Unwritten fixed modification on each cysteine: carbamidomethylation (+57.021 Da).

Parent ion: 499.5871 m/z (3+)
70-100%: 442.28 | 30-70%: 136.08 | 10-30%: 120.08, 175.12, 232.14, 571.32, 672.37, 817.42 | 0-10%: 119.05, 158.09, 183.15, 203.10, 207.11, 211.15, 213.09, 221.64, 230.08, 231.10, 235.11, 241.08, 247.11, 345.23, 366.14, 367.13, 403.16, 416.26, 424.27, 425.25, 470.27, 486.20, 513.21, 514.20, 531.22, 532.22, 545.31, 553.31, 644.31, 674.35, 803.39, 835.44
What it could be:
1. QDASFLYTEPLGR | 0.99
Modifications: none; Error: +5.8 ppm; Backbone bonds with an ion: 7 of 12; Protein: Phytanoyl-CoA dioxygenase domain-containing protein 1 (PHYHD1, Q5SRE7); Protein positions: 157-169; Taxon: Homo sapiens
Interpreted peaks: y1 = 175.12, y2 = 232.14, y3 = 345.23, y4 = 442.28, y4^2 = 221.64, y5 = 571.32, y6 = 672.37, y7 = 835.44, y1-17 = 158.09, y4-18 = 424.27, y4-17 = 425.25, y5-18 = 553.31, y7-18 = 817.42, b5-18 = 531.22, b6-18 = 644.31, int(PL-28) = 183.15, int(SF-28) = 207.11, int(PL) = 211.15, int(SF) = 235.11, imm F = 120.08, imm Y = 136.08
Likely interfering peptide: TEFSTQEEEQLR [z=3] - b2 = 231.10, y3 = 416.26, y4 = 545.31, y5 = 674.35, y6 = 803.39

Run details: The specimen is from Homo sapiens. The method of fragmentation was HCD.